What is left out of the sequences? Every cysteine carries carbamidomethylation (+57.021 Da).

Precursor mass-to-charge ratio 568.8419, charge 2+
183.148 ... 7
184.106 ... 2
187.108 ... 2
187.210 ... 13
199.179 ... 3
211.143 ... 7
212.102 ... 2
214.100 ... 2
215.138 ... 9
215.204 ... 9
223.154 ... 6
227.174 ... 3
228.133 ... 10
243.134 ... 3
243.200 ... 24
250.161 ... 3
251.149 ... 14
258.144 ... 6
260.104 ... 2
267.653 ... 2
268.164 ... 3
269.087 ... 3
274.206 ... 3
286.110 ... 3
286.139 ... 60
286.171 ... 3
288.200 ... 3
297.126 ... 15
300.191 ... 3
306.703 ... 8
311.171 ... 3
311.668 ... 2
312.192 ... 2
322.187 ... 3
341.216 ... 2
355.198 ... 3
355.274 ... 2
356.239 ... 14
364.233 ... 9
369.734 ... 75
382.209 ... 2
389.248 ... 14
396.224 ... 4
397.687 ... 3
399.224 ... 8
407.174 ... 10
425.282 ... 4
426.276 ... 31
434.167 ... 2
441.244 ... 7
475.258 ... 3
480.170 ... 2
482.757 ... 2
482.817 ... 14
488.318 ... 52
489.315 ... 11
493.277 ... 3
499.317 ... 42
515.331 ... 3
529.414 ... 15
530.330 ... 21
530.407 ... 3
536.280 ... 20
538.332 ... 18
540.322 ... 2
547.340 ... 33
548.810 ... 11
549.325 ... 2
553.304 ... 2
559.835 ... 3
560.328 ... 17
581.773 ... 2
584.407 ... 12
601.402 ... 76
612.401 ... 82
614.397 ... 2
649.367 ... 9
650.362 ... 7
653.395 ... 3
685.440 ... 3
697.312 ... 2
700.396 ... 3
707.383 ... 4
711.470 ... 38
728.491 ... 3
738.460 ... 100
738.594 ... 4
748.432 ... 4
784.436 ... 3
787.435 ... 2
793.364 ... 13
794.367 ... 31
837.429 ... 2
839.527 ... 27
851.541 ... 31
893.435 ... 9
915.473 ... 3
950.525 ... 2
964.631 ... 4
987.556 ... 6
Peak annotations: y2 +LR (288.200); y3 +T (389.248); y4 +V (488.318); y5 +L (601.402); y6 +H (738.460); y6²⁺ (369.734); y7 +L (851.541); y7²⁺ (426.276); y8 +L (964.631); y8²⁺ (482.817); b2 +[Carbamyl]-EL (286.139); b3 +L (399.224); b4 +H (536.280); b5 +L (649.367); b6 +V (748.432); a2 (258.144); parent-H2O²⁺ (559.835); parent-NH3²⁺ (560.328); int. LL-CO (199.179); int. TL (215.138); int. LH-CO (223.154); int. LL (227.174); int. LH (251.149); int. LLH (364.233)
Candidate peptides:
- [Carbamyl]-ELLHLVTLR | 0.99
Mods: carbamylation on the N-terminus; Formula: C51H89N15O14; Theoretical neutral mass: 1135.6713 Da; Precursor mass error: -1.8 ppm; Protein's organism: Homo sapiens; Measured neutral mass: 1135.669 Da

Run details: Sample from Homo sapiens. The sample: strain: BT-474; material: cultured breast cancer cells; extract: full proteome, hydrophilic strong anion exchange fractionation; fraction: 6. Peptides were produced with trypsin as the protease. The fragmentation method was HCD.